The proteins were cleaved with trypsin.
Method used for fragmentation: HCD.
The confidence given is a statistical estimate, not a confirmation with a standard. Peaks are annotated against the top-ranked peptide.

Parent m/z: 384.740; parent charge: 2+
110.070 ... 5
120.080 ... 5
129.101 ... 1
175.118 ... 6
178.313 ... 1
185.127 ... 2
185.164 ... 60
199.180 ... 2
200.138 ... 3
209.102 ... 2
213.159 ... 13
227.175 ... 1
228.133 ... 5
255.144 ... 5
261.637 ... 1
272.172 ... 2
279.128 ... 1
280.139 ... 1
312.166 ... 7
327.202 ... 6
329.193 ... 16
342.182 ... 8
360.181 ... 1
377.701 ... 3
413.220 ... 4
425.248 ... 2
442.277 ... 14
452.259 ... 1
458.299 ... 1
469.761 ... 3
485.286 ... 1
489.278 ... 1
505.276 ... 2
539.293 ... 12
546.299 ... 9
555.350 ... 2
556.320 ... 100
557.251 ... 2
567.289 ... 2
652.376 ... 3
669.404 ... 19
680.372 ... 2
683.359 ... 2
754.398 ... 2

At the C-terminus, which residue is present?
It is arginine (R).

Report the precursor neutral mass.
Take the m/z, subtract 1.00728, multiply what remains by 2, and you get 767.465 Da.

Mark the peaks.
y1 175.118, y2 272.172, y3 329.193, y4 442.277, y5 556.320, y6 669.404, b2 213.159, b3 327.202, y2-NH3 255.144, y3-NH3 312.166, y4-NH3 425.248, y5-NH3 539.293, y6-NH3 652.376, a2 185.164, internal IN-CO 200.138, internal IN 228.133

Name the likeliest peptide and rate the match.
1) VINLGPR (prob. 0.99)
Probable co-eluting peptide: VLIAAHGNSLR [z=3] - y4 489.278, y5 546.299, y6 683.359, y7 754.398